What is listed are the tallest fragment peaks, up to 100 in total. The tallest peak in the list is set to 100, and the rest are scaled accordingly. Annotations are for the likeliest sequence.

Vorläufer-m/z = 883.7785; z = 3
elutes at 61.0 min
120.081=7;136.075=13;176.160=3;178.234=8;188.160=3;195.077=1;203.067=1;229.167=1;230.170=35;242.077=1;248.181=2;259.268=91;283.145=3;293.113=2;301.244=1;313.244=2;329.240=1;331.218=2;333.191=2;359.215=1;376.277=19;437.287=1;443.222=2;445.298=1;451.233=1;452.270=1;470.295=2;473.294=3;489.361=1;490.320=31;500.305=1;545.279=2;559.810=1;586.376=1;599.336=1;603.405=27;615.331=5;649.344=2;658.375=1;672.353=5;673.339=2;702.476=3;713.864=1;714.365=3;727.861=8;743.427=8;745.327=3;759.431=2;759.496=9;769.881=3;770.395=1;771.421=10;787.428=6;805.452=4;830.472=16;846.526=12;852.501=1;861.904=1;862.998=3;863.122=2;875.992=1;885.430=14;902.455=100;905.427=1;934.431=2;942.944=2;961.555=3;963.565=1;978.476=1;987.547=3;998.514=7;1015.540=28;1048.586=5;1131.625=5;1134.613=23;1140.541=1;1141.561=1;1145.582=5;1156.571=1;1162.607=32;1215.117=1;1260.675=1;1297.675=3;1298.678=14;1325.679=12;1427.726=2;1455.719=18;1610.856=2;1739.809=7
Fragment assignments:
ion	m/z
y1 +K[+229.1629]	376.28
y2 +N	490.32
y3 +I	603.41
y4 +V	702.48
y5 +G	759.50
y6 +S	846.53
y7 +D	961.56
y8 +S	1048.59
b1 +[+229.1629]-T	331.22
b5	787.43
b6 +D	902.46
b7 +L	1015.54
b8 +F	1162.61
b9 +Y	1325.68
b10++ +E	727.86
y2-NH3	473.29
y3-NH3	586.38
y9-CH4SO	1131.63
y10-CH4SO	1260.68
b2-NH3	470.30
b3-NH3	599.34
b5-NH3	770.40
b6-NH3	885.43
b6-NH3++	443.22
b7-NH3	998.51
b8-NH3	1145.58
b13-CH4SO	1739.81
a5	759.43
a7	987.55
a8	1134.61
a9	1297.68
internal SD	203.07
internal YE	293.11
imm. F	120.08
imm. Y	136.08
whole tag	230.17
Proposed peptide: [+229.1629]-TREGNDLFYEM[+15.9949]SDSGVINK[+229.1629], confident
Mods: a TMT 6/10/11-plex tag on the N-terminus, oxidation on M11 and a TMT 6/10/11-plex tag on K19
Calculated monoisotopic mass: 2648.3158 Da
Error: -0.8 ppm
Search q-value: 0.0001
Protein's organism: Bacillus subtilis

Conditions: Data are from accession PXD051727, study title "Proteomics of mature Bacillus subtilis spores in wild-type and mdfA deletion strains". Biological source: Bacillus subtilis PY79. Conditions of this sample: strain: PY79; material: mature spores; extract: high pH reversed-phase peptide fraction; fraction: 3. Proteins were proteolysed with trypsin. MS used: Orbitrap Fusion.